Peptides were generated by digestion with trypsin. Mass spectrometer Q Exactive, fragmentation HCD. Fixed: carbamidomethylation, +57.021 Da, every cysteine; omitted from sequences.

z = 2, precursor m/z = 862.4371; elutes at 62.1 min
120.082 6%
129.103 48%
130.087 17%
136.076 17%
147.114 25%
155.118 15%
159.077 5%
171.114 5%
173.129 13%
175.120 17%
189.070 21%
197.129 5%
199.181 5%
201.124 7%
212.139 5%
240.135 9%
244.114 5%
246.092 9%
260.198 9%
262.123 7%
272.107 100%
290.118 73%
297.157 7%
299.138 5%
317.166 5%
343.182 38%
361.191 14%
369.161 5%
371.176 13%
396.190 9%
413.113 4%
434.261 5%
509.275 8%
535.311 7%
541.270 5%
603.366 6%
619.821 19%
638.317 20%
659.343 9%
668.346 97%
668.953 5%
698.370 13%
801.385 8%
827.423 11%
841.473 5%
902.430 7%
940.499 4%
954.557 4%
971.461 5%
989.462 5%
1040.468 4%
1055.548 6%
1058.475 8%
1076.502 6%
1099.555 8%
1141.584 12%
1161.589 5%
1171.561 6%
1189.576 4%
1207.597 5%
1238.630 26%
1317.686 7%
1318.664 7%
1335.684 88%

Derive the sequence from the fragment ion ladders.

With m/z 862.4371 and charge 2+, the precursor has a neutral mass of 1722.860 Da.

y ladder, read from the C-terminal end, beginning with water plus a proton (19.018):
y1 147.114: +128.096 = K
y2 260.198: +113.084 = L/I
y4 434.261: +174.063 = maybe S + S
y5 535.311: +101.050 = T
y6 698.370: +163.059 = Y
y7 827.423: +129.053 = E
y8 940.499: +113.076 = L/I
y10 1141.584: +201.085 = possibly N + S
y11 1238.630: +97.046 = P
y12 1335.684: +97.054 = P
Step from the last y ion to MH+: 388.18 = a gap, left open

b series, reading in from the N-terminus, initial value a proton (1.007):
b2 189.070: +188.063 = possibly G + M, or S + T
b3 290.118: +101.048 = T

Given the precursor mass, the b ion at 290.118 and the y ion at 1335.684 break bonds that are 99.07 apart: V

Together the steps give <188.063>TVPP<201.085>LEYT<174.063>LK, with each open stretch written as its mass. Read L as L or I.

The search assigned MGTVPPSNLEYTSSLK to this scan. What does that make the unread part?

188.063 = MG (calculated 188.062)
201.085 = SN (calculated 201.075)
174.063 = SS (calculated 174.064)
Peptide mass: 1722.850 Da (calculated).

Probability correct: 0.99
What each peak is: 147.114: y1; 260.198: y2; 434.261: y4; 535.311: y5; 698.370: y6; 827.423: y7; 940.499: y8; 1141.584: y10; 1238.630: y11; 619.821: y11(2+); 1335.684: y12; 668.346: y12(2+); 189.070: b2; 290.118: b3; 129.103: y1-H2O; 130.087: y1-NH3; 1317.686: y12-H2O; 1318.664: y12-NH3; 659.343: y12-H2O(2+); 272.107: b3-H2O; 371.176: b4-H2O; 1171.561: b11-H2O; 262.123: a3; 159.077: internal-GT; 173.129: internal-TV-CO; 197.129: internal-VP; 201.124: internal-TV; 299.138: internal-PSN; 396.190: internal-PPSN; 509.275: internal-PPSNL; 638.317: internal-PPSNLE; 136.076: immonium Y